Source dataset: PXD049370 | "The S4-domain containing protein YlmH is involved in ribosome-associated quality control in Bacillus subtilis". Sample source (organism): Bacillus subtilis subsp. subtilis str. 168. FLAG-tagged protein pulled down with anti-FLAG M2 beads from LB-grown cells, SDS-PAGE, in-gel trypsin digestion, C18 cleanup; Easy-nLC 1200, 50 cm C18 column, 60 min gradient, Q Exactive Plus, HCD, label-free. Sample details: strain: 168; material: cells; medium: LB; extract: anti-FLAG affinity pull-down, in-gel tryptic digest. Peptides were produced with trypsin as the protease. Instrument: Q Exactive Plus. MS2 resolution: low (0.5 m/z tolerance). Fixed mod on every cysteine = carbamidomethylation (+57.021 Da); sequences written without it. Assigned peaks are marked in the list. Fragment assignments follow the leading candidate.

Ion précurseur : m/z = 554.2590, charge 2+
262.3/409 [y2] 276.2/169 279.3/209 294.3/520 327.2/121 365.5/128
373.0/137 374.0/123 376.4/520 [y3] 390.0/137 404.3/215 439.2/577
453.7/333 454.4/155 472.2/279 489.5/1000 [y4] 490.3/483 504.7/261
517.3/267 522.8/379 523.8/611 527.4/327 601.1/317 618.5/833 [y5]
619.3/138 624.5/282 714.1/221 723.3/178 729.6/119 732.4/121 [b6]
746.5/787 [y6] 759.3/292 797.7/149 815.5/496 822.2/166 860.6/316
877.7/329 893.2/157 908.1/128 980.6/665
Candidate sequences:
1) (+26.02)-STM(+15.99)QELNSR (0.85)
Precursor mass error: +0.7 ppm
Backbone bonds with an ion: 5 of 8
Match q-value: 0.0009
Protein's organism: Homo sapiens
Order not shown by the fragments: S1-M3, S8-R9